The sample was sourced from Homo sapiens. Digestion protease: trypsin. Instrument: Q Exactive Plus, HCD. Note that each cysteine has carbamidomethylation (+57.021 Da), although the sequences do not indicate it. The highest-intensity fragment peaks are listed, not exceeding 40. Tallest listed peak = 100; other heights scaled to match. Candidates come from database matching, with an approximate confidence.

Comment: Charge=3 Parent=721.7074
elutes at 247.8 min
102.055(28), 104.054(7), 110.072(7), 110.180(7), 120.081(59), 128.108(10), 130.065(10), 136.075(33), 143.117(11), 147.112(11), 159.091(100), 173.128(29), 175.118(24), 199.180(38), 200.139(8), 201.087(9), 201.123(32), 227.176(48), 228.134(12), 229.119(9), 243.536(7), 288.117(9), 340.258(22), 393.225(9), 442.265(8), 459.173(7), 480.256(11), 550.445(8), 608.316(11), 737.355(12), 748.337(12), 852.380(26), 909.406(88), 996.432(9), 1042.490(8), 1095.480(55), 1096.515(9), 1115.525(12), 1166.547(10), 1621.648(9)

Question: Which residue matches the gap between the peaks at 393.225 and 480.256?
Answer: The difference is 87.031, which corresponds to serine (S), residue mass 87.032.

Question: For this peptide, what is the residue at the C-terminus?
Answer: R = arginine.

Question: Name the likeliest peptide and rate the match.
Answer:
- ILLLGTAVESAWGDEQSAFR - 99%

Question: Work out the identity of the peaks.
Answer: immonium W (159.091); y8 (909.406); immonium F (120.081); y9 (1095.480); b2 (227.176); a2 (199.180); VE-CO internal (201.123); immonium E (102.055); y7 (852.380); y1 (175.118); b3 (340.258); y6 (737.355); y4 (480.256); y5 (608.316); y3 (393.225); VE internal (229.119); ESA internal (288.117)

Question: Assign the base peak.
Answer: m/z: 159.091 | Ion: immonium W | Description: the immonium ion of tryptophan

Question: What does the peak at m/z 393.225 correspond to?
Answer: mz=393.225; ion=y3; description=the last 3 residues (AFR), charge 1+

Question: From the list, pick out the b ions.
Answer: b2 and b3.

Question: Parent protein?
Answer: Gap junction alpha-1 protein (GJA1, P17302), residues 34 to 53.